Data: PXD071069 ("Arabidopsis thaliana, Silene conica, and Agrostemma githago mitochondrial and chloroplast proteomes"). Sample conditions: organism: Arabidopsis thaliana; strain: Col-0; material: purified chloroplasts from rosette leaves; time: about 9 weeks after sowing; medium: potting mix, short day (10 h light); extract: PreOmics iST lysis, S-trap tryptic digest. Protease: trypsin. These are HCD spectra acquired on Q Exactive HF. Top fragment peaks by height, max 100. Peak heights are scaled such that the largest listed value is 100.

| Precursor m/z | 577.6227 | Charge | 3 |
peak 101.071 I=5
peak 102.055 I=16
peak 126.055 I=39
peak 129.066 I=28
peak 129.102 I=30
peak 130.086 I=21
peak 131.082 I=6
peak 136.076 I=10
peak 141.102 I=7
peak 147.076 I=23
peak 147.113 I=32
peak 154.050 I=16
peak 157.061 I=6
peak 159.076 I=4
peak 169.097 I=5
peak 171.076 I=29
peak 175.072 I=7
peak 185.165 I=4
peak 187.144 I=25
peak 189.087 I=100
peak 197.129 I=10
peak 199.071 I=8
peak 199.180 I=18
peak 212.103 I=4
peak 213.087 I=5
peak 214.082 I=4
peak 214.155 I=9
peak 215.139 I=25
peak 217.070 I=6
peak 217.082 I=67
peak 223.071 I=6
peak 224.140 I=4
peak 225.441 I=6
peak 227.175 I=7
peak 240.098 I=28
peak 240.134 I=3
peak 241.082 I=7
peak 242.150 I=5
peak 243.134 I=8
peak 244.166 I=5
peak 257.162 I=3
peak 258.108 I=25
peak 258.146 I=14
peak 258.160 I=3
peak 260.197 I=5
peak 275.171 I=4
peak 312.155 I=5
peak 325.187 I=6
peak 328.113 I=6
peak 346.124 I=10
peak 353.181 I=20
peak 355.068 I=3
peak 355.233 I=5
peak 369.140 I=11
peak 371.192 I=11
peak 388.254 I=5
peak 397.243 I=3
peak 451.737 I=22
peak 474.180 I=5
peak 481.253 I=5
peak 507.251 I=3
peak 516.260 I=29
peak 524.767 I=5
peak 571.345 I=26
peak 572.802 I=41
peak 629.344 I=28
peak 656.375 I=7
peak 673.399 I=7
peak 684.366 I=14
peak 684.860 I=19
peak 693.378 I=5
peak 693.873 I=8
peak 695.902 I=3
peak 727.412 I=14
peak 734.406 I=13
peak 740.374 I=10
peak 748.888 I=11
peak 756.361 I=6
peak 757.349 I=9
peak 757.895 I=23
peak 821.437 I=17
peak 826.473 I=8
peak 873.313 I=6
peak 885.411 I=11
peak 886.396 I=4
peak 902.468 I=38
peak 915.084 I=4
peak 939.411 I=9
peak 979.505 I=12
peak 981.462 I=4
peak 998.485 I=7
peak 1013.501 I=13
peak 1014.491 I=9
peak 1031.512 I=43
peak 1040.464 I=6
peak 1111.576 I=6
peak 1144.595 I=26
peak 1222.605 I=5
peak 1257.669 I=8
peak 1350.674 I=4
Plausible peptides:
1. SEEQLLEGGDRELQK	99%
Theoretical neutral mass: 1729.8483 Da
Matched intensity: 62%
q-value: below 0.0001
Precursor neutral mass: 1729.846 Da
Ion assignments: a2 at 189.087; b2 at 217.082; y9 at 1031.512; y10(2+) at 572.802; y8 at 902.468; y1 at 147.113; y1-H2O at 129.102; y9(2+) at 516.260; internal EQ-H2O at 240.098; y11(2+) at 629.344; y10 at 1144.595; internal EQ at 258.108; internal LE-CO at 215.139; y13(2+) at 757.895; y8(2+) at 451.737; y1-NH3 at 130.086; internal EQL-H2O at 353.181; y12-NH3(2+) at 684.860; internal LL-CO at 199.180; immonium E at 102.055; y12-H2O(2+) at 684.366; y2-NH3 at 258.146; y9-H2O at 1013.501; y13-H2O(2+) at 748.888; internal EQL at 371.192; b3 at 346.124; internal QL-CO at 214.155; y9-NH3 at 1014.491; internal LE at 243.134; y11 at 1257.669; b2-H2O at 199.071; internal LL at 227.175; y5-NH3 at 656.375; y5 at 673.399; b3-H2O at 328.113; internal QL at 242.150; immonium Q at 101.071; y3 at 388.254; b4 at 474.180; internal QLL at 355.233; y12(2+) at 693.378; y2 at 275.171; y2-H2O at 257.162; y9-H2O(2+) at 507.251